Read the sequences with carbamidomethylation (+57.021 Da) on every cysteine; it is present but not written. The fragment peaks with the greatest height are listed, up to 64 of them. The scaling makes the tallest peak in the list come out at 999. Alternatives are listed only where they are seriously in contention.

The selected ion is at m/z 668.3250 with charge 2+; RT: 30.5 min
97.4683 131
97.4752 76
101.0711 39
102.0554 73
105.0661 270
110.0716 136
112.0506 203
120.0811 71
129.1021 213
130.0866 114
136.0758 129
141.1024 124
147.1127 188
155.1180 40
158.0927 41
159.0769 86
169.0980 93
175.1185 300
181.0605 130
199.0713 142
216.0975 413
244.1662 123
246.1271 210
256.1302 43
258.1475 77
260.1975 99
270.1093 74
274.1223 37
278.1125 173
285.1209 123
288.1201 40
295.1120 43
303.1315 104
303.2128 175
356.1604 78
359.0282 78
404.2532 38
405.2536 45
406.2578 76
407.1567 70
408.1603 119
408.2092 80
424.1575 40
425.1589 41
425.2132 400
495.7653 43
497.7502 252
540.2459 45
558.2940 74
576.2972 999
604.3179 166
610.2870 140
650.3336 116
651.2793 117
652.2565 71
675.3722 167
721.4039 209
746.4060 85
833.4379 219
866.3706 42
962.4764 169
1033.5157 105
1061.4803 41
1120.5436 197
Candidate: SQSAESAVPASSSK
Certainty: 0.99
Modifications: none
Chemical formula: C53H90N16O24
Theoretical neutral mass: 1334.6314 Da
Cleavages seen: 9 of 13
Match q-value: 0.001
Organism: Mus musculus
Precursor neutral mass: 1334.635 Da
Matched peaks:
mz,ion
101.0711,Imm-Q
102.0554,Imm-E
129.1021,y1-H2O
130.0866,y1-NH3
147.1127,y1
199.0713,b2-NH3
216.0975,b2
256.1302,int PAS
270.1093,int SAE-H2O
285.1209,b3-H2O
288.1201,int SAE
303.1315,b3
356.1604,b4-H2O
408.2092,y4
558.2940,y6-H2O
576.2972,y6
675.3722,y7
746.4060,y8
833.4379,y9
962.4764,y10
1033.5157,y11
1120.5436,y12

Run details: organism=Mus musculus. Sample details: genotype: wild type. Protease: trypsin. MS2 spectra: HCD, acquired on Q Exactive Plus.